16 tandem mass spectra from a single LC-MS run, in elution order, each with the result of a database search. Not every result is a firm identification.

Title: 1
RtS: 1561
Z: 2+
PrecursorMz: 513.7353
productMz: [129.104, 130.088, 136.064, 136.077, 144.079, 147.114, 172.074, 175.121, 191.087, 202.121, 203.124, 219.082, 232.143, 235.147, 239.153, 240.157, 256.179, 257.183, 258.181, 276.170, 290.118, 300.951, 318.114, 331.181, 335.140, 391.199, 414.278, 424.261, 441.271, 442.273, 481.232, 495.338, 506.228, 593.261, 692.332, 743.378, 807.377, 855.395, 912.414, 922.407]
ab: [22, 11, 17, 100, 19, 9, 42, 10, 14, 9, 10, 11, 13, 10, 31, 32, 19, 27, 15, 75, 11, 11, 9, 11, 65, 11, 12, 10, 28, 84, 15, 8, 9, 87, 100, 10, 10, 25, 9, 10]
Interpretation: NGYVSDDTR
Est. probability: 99%
Calculated mass: 1025.4414 Da
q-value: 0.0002
Protein's organism: Carnobacterium maltaromaticum
Residues the ladder does not order: none
Assigned peaks: immonium Y = 136.077, y6 = 692.332, y5 = 593.261, y2 = 276.170, b3 = 335.140, b2 = 172.074, y7 = 855.395, a2 = 144.079, y3 = 391.199, y1 = 175.121, y8 = 912.414, b3-NH3 = 318.114, y4 = 506.228

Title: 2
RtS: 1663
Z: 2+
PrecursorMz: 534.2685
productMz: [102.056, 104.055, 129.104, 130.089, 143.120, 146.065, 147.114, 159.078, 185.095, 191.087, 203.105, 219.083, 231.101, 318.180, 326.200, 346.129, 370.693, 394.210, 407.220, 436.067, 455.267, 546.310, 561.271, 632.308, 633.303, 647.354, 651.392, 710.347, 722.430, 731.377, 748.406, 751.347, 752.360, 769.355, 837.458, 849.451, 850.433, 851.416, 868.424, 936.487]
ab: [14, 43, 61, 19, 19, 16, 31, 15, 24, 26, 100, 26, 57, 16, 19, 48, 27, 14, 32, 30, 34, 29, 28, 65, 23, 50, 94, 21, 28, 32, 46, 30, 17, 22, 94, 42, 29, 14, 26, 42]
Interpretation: MSTTTSNGLR
Est. probability: 99%
Calculated mass: 1066.5077 Da
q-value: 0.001
Protein's organism: Carnobacterium maltaromaticum
Residues the ladder does not order: S6-R10
Assigned peaks: y6 = 647.354, y7 = 748.406, immonium M = 104.055, y8 = 849.451, y9 = 936.487, y7-NH3 = 731.377, y5 = 546.310, a2 = 191.087, b2 = 219.083

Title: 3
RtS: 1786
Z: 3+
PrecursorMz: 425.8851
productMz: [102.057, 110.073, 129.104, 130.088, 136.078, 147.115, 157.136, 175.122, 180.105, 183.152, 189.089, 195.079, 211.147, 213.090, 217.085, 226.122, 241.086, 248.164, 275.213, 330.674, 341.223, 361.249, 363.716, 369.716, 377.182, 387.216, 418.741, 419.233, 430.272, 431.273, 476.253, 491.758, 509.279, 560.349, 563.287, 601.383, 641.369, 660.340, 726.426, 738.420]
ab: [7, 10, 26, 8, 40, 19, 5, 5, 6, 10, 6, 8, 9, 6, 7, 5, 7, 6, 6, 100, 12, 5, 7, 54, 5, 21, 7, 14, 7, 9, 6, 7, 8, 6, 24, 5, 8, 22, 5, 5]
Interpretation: EEYQHEVLTK
Est. probability: 99%
Calculated mass: 1274.6143 Da
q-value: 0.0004
Protein's organism: Carnobacterium maltaromaticum
Residues the ladder does not order: Y3-Q4, H5-V7
Assigned peaks: immonium Y = 136.078, y1-H2O = 129.104, y1 = 147.115, y7-NH3(2+) = 419.233, immonium H = 110.073, y1-NH3 = 130.088, y8(2+) = 509.279, y7-H2O(2+) = 418.741, y6(2+) = 363.716, a1 = 102.057, b2-H2O = 241.086, y2 = 248.164, y6 = 726.426, y3 = 361.249

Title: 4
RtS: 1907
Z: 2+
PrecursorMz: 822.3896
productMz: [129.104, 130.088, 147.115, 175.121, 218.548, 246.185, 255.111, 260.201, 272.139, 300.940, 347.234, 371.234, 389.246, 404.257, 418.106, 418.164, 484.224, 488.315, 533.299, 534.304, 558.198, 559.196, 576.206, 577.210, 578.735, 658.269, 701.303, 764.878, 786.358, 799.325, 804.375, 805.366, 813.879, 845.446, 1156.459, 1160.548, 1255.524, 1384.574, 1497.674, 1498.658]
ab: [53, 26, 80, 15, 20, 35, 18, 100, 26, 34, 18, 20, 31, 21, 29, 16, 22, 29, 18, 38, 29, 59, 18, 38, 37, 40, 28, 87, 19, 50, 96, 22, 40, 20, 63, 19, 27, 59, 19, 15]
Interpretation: DRPDEADQNDVELK
Est. probability: 99%
Calculated mass: 1642.7435 Da
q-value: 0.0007
Protein's organism: Carnobacterium maltaromaticum
Residues the ladder does not order: P3-D4, E5-D7, Q8-D10
Assigned peaks: y2 = 260.201, y13(2+) = 764.878, y1 = 147.115, b10 = 1156.459, b12 = 1384.574, y1-H2O = 129.104, b7 = 799.325, parent-NH3(2+) = 813.879, b10(2+) = 578.735, y3 = 389.246, y4 = 488.315, b11 = 1255.524, y1-NH3 = 130.088, b2 = 272.139, b4 = 484.224, y7 = 845.446, y3-H2O = 371.234, y10 = 1160.548, b13 = 1497.674, b2-NH3 = 255.111

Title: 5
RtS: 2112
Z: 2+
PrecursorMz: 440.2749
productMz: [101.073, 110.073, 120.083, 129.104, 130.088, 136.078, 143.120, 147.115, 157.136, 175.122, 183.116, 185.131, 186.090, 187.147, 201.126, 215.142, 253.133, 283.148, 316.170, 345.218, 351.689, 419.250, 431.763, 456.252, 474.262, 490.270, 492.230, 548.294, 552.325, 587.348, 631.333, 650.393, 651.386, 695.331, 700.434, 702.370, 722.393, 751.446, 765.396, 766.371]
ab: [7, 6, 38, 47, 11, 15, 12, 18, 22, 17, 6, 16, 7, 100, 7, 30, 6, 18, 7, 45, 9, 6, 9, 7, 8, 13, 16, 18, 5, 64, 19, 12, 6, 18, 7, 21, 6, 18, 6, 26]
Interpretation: KTSFLGVK
Est. probability: 90%
Calculated mass: 878.5226 Da
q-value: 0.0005
Protein's organism: Carnobacterium maltaromaticum
Residues the ladder does not order: S3-V7
Assigned peaks: immonium F = 120.083, y1 = 147.115, y7 = 751.446, y6 = 650.393, y1-NH3 = 130.088, parent-NH3(2+) = 431.763

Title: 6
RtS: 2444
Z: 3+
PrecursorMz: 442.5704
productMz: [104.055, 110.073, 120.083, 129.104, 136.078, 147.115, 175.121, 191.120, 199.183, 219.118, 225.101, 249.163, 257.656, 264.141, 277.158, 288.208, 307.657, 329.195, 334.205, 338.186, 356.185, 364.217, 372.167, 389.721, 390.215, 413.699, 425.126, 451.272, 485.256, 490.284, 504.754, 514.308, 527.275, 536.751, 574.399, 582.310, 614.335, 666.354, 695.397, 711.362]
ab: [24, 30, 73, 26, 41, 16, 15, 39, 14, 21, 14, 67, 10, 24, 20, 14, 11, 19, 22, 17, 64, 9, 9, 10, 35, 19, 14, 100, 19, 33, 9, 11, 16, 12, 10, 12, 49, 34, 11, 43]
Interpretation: MNEETFSLVKK
Est. probability: 60%
Could also be: another sequence or form (confidence 40%)
Assigned peaks: immonium F = 120.083, y1-H2O = 129.104, immonium M = 104.055, y1 = 147.115, y5 = 574.399

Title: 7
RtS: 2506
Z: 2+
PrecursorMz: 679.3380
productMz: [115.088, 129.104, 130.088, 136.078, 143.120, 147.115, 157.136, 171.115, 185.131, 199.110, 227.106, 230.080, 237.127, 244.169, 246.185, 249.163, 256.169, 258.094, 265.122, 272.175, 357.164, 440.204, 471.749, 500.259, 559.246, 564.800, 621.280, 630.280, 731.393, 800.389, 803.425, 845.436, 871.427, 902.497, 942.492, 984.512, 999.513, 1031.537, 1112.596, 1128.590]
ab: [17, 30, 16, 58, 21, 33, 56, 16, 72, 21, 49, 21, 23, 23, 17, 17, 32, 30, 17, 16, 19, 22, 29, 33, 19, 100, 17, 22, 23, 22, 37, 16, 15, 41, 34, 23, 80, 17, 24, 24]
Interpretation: DNPEVDEEALVK
Est. probability: 99%
Calculated mass: 1356.6409 Da
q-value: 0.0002
Protein's organism: Carnobacterium maltaromaticum
Residues the ladder does not order: D1-N2, D6-L10
Assigned peaks: y10(2+) = 564.800, y8 = 902.497, y7 = 803.425, y1 = 147.115, y1-H2O = 129.104, y10 = 1128.590, b2 = 230.080, y9 = 1031.537, y2 = 246.185, y1-NH3 = 130.088

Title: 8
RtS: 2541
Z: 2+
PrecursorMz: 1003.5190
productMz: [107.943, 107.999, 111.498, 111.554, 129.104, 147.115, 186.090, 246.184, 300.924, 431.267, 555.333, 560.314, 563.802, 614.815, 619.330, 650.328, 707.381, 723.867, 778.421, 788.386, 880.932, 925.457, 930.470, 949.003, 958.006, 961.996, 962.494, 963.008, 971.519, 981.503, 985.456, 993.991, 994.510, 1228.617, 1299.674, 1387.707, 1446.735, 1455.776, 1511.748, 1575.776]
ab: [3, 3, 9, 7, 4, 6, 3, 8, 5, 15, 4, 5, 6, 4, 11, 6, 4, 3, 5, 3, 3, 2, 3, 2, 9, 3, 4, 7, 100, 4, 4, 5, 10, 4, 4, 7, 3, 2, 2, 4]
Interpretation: M[+15.9949]TTLRPPTNAEAFEGQVK
Est. probability: 90%
Calculated mass: 2004.9939 Da
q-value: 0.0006
Protein's organism: Carnobacterium maltaromaticum
Residues the ladder does not order: M1-R5, P6-E11, G15-Q16
Assigned peaks: parent-CH4SO(2+) = 971.519, y4 = 431.267, b5 = 619.330, parent-H2O(2+) = 994.510, y2 = 246.184, y13 = 1387.707, y1 = 147.115, b12(2+) = 650.328, y7 = 778.421, y5 = 560.314, b12 = 1299.674, b14 = 1575.776, b5-CH4SO = 555.333, b11(2+) = 614.815, b11 = 1228.617, y1-H2O = 129.104, y6 = 707.381, b17(2+) = 930.470, b14(2+) = 788.386, b16(2+) = 880.932, b13 = 1446.735, b13(2+) = 723.867

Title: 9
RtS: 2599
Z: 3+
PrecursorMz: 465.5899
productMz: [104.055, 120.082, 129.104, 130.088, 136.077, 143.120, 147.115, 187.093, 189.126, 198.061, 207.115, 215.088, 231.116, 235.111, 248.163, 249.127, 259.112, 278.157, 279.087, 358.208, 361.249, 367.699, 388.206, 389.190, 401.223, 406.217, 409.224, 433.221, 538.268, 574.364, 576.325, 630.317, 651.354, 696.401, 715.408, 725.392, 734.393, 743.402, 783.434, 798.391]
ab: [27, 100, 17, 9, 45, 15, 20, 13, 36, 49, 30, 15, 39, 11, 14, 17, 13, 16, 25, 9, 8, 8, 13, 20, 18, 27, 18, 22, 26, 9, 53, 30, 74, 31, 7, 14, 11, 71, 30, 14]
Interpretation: YGQMELVGKLEK
Est. probability: 60%
Could also be: another sequence or form (confidence 40%)
Assigned peaks: immonium Y = 136.077, immonium M = 104.055, y1 = 147.115, y1-H2O = 129.104, y1-NH3 = 130.088, y5 = 574.364

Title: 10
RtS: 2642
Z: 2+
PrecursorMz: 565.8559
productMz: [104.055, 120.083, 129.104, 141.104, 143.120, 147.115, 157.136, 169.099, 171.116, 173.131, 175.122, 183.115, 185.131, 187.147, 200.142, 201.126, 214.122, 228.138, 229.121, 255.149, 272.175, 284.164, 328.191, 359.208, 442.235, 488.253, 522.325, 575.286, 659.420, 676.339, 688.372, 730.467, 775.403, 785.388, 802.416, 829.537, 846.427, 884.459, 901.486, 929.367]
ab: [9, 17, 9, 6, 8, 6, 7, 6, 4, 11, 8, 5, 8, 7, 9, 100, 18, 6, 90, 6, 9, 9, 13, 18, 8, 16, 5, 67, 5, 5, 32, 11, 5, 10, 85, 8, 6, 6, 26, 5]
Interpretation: STLVNSILKR
Est. probability: 90%
Calculated mass: 1129.6819 Da
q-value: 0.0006
Protein's organism: Carnobacterium maltaromaticum
Residues the ladder does not order: T2-L3, N5-K9
Assigned peaks: y6 = 730.467, b3-H2O = 284.164, y7 = 829.537, y1 = 175.122, y9(2+) = 522.325

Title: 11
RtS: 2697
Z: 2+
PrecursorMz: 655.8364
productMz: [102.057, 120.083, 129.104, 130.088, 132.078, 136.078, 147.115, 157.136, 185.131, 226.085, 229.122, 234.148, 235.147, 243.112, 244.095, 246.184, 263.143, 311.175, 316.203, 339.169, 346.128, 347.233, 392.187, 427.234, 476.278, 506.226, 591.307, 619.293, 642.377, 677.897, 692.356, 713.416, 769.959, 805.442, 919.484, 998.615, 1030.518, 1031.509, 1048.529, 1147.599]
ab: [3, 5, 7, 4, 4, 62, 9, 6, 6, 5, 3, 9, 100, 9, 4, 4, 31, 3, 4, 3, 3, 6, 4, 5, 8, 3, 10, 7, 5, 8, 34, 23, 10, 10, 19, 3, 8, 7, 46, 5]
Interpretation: YVENITDELSK
Est. probability: 99%
Calculated mass: 1309.6402 Da
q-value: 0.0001
Protein's organism: Carnobacterium maltaromaticum
Residues the ladder does not order: none
Assigned peaks: a2 = 235.147, immonium Y = 136.078, y9 = 1048.529, y6 = 692.356, b2 = 263.143, y8 = 919.484, y5 = 591.307, y7 = 805.442, y1 = 147.115, y2 = 234.148, y4 = 476.278, y9-H2O = 1030.518, y9-NH3 = 1031.509, y1-H2O = 129.104, y3 = 347.233, int EN-H2O = 226.085, y10 = 1147.599, b3 = 392.187, int EN = 244.095, y1-NH3 = 130.088, b4 = 506.226, immonium E = 102.057, int VE = 229.122, int TDE = 346.128

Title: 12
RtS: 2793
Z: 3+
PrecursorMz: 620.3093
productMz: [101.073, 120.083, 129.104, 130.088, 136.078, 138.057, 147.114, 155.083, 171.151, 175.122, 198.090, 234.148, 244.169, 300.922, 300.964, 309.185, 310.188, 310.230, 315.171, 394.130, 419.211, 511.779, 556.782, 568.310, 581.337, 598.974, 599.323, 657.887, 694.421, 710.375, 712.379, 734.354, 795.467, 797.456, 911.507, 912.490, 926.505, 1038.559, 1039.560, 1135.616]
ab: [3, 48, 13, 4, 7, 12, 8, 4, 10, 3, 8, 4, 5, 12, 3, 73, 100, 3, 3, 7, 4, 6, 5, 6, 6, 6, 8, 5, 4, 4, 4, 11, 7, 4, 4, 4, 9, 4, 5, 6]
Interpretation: AM[+15.9949]DDKFPGGETLTYGLK
Est. probability: 90%
Calculated mass: 1857.8819 Da
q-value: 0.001
Protein's organism: Carnobacterium maltaromaticum
Residues the ladder does not order: A1-F6, G8-E10, T13-L16
Assigned peaks: immonium F = 120.083, y1-H2O = 129.104, y1 = 147.114, immonium Y = 136.078, y7 = 795.467, y11 = 1135.616, parent-CH4SO(3+) = 598.974, y5 = 581.337, y11(2+) = 568.310, y10 13C = 1039.560, y1-NH3 = 130.088, y10 = 1038.559, y6 = 694.421, b2-CH4SO = 155.083

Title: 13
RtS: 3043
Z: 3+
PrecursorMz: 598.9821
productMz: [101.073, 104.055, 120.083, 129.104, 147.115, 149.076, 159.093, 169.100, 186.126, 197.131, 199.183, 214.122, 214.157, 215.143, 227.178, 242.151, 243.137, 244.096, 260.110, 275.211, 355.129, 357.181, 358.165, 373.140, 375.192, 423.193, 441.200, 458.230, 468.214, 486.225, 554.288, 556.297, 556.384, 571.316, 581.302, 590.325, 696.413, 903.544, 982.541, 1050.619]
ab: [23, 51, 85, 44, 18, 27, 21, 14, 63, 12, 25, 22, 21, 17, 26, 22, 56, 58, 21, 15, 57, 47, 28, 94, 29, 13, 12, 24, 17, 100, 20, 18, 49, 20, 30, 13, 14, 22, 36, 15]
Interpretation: MQNGGWAFSM[+15.9949]IPAIKK
Est. probability: 90%
Calculated mass: 1793.8957 Da
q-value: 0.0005
Residues the ladder does not order: M1-Q2, N3-A7, S9-I11, P12-I14
Assigned peaks: immonium F = 120.083, immonium M = 104.055, y5 = 556.384, y1-H2O = 129.104, immonium Q = 101.073, y8 = 903.544, immonium W = 159.093, b2 = 260.110, y1 = 147.115, y9 = 1050.619, y2 = 275.211

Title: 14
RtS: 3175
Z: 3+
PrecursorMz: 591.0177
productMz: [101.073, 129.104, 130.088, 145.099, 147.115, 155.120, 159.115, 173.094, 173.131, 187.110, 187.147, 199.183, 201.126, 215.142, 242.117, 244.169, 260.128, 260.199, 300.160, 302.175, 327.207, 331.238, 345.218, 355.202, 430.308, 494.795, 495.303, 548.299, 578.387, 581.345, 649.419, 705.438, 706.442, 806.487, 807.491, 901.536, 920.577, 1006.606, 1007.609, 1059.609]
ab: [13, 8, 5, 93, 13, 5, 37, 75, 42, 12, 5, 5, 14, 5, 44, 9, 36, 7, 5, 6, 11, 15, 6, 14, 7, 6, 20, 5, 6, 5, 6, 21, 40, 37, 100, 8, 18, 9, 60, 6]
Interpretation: SVEGIILASPNPIHVPK
Est. probability: 90%
Calculated mass: 1770.0040 Da
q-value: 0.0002
Protein's organism: Carnobacterium maltaromaticum
Residues the ladder does not order: S1-V2, E3-L7, A8-S9, P10-V15
Assigned peaks: a2 = 159.115, y1 = 147.115, b2 = 187.110, y2 = 244.169, y1-H2O = 129.104, y8 = 901.536, y10 = 1059.609, y1-NH3 = 130.088
Likely co-fragmented peptide: TASITGAFVALK/2 at m/z 589.85, with b2 = 173.094, b3 = 260.128, y2 = 260.199, y3 = 331.238, y4 = 430.308, y7 = 705.438, y8 = 806.487, y10 = 1006.606

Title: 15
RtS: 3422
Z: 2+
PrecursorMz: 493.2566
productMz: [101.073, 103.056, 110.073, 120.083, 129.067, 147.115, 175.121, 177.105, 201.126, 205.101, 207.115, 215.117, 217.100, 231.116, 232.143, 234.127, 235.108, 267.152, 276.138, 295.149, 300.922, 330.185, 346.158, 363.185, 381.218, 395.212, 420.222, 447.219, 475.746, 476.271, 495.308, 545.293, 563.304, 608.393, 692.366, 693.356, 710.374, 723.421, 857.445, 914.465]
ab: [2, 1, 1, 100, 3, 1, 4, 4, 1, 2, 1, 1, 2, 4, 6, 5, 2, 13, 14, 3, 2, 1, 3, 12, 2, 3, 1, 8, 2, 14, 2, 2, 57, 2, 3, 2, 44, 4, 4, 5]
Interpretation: AGFFSLMGR
Est. probability: 99%
Calculated mass: 984.4851 Da
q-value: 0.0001
Protein's organism: Carnobacterium maltaromaticum
Residues the ladder does not order: none
Assigned peaks: immonium F = 120.083, y5 = 563.304, y6 = 710.374, b3 = 276.138, y4 = 476.271, int FF-CO = 267.152, y3 = 363.185, y2 = 232.143, y8 = 914.465, int GF-CO = 177.105, y1 = 175.121, y7 = 857.445, y6-H2O = 692.366, int FF = 295.149, y3-NH3 = 346.158, b2 = 129.067, int GF = 205.101, y5-H2O = 545.293, a2 = 101.073, y7-H2O(2+) = 420.222, y2-NH3 = 215.117, int SL = 201.126

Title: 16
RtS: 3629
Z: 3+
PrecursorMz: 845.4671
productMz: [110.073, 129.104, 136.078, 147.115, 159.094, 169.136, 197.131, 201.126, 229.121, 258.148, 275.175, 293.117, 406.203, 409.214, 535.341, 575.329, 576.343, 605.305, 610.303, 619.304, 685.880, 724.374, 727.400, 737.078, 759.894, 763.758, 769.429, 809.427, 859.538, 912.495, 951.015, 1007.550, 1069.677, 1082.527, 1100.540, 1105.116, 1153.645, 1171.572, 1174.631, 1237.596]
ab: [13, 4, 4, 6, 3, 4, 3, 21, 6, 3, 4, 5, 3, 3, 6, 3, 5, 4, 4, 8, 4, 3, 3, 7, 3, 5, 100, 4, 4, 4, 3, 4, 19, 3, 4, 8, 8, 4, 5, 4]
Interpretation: DIPPVDENALYTHPLAVISTLQK
Est. probability: 90%
Calculated mass: 2533.3428 Da
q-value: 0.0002
Protein's organism: Carnobacterium maltaromaticum
Residues the ladder does not order: D1-I2, P4-H13, P14-L15, A16-I18, S19-L21
Assigned peaks: y21(3+) = 769.429, a2 = 201.126, y10 = 1069.677, immonium H = 110.073, y20(2+) = 1105.116, y21(2+) = 1153.645, y20(3+) = 737.078, y10(2+) = 535.341, y1 = 147.115, b2 = 229.121, y5 = 576.343, y1-H2O = 129.104, y8 = 859.538, y2 = 275.175, immonium Y = 136.078, y2-NH3 = 258.148, int PPVD = 409.214

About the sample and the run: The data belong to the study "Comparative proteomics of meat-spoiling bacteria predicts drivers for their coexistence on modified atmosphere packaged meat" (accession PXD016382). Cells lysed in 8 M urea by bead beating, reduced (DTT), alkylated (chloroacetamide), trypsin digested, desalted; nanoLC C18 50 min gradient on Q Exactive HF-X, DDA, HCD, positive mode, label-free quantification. Recorded for this sample: material: bacterial cells; medium: meat simulation medium; time: exponential growth phase. The peptides come from proteins digested with trypsin. The peptide ions were fragmented by HCD; the mass spectrometer was Q Exactive HF-X.